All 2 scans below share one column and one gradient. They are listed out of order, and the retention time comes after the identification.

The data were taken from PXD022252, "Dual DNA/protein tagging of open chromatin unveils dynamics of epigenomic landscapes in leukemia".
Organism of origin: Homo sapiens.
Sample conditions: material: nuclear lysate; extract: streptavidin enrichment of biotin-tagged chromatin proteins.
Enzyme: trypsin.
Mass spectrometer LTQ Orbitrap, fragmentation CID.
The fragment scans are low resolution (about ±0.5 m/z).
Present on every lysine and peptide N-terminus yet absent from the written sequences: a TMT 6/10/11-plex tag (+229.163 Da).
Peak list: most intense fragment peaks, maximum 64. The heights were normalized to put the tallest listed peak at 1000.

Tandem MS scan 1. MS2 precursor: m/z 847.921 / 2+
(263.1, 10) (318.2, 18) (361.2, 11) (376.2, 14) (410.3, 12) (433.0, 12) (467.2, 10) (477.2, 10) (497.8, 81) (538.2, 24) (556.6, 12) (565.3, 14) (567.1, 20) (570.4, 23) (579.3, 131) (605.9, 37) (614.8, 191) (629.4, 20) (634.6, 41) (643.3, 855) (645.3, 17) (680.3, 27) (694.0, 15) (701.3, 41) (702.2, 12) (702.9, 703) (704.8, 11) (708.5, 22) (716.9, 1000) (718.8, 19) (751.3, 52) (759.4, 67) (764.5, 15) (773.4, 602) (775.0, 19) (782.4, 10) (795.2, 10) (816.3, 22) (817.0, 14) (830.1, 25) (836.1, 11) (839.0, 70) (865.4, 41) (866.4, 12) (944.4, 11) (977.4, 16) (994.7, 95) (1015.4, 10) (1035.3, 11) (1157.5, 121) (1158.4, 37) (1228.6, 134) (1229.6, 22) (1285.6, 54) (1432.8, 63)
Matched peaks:
716.9	b11++
643.3	b10++
773.4	b12++
614.8	b9++
1228.6	b9
579.3	b8++
1157.5	b8
497.8	b7++
839.0	precursor-H2O++
1432.8	b11
1285.6	b10
751.3	b5
865.4	b6
701.3	y6
1158.4	b8 isotope
680.3	b4
538.2	y5
1229.6	b9 isotope
567.1	b3
866.4	b6 isotope
702.2	y6 isotope
263.1	y2
467.2	y4
Top candidate: HAELANEYAGFLM
Confidence: very high, 99%
Next best: none
Eluted at 62.4 min

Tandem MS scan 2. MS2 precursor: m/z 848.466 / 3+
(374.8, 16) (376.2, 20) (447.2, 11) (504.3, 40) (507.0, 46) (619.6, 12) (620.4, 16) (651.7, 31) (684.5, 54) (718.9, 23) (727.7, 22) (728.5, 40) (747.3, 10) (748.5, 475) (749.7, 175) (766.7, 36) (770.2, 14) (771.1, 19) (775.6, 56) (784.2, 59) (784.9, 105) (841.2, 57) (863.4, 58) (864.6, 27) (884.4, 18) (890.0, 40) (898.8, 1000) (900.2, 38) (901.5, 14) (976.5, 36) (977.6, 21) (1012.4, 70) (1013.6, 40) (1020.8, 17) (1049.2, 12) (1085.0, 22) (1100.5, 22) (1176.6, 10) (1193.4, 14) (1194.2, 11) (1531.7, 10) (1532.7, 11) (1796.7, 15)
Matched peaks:
898.8	b14++
748.5	y5
749.7	y5 isotope
1012.4	b7
863.4	y6
841.2	b13++
775.6	b12-H2O++
684.5	b10++
507.0	b7++
504.3	y3
1013.6	b7 isotope
976.5	y7
766.7	y12++
864.6	y6 isotope
718.9	b11-H2O++
1085.0	b18++
1100.5	y18++
977.6	y7 isotope
884.4	b6
1532.7	y12 isotope
1176.6	y9
1531.7	y12
Top candidate: DRGNVLQPEESLLDPFGAK
Confidence: very high, 99%
Next best: none
Eluted at 71.9 min